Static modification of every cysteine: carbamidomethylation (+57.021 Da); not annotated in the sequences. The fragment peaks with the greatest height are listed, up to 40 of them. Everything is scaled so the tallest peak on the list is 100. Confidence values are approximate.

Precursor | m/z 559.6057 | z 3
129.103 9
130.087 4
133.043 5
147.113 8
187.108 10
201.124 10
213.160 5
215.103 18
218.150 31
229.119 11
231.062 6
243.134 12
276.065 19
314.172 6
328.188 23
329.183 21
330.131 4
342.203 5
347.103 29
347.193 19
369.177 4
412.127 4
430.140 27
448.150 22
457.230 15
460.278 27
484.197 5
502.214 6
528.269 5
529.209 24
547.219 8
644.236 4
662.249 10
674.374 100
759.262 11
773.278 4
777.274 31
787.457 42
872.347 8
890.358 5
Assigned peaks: y1+ = 147.113 | y2+ = 218.150 | y3+ = 347.193 | y4+ = 460.278 | y6+ = 674.374 | y7+ = 787.457 | b2+ = 276.065 | b3+ = 347.103 | b4+ = 448.150 | b5+ = 547.219 | b6+ = 662.249 | b7+ = 777.274 | b8+ = 890.358 | y1-H2O+ = 129.103 | y1-NH3+ = 130.087 | y2-NH3+ = 201.124 | y3-H2O+ = 329.183 | b4-H2O+ = 430.140 | b5-H2O+ = 529.209 | b6-H2O+ = 644.236 | b7-H2O+ = 759.262 | b8-H2O+ = 872.347 | a1+ = 133.043 | int VD-CO = 187.108 | int VL = 213.160 | int VD = 215.103 | int DL = 229.119 | int DD = 231.062 | int LE = 243.134 | int LEA = 314.172 | int IDV = 328.188 | int VDD = 330.131 | int DLI = 342.203 | int DDLI = 457.230
Shortlist:
1) CDATVDDLIDVLEAK [99%]
Chemical formula: C70H117N17O28S; Calculated mass: 1675.7975 Da; Intensity explained: 95%; Backbone bonds with an ion: 12 of 14; Protein: Ribosome-interacting GTPase 1 (FUG_LOCUS122124, A0A4E9D638); Location: 1756-1770; Precursor neutral mass: 1675.795 Da; Order taken from the database: C1-D2, D10-V11

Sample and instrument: The biological material was derived from Fusarium graminearum. Sample conditions: extract: stress granule-enriched fraction. Enzymatic digestion was performed using trypsin. Acquired on Q Exactive.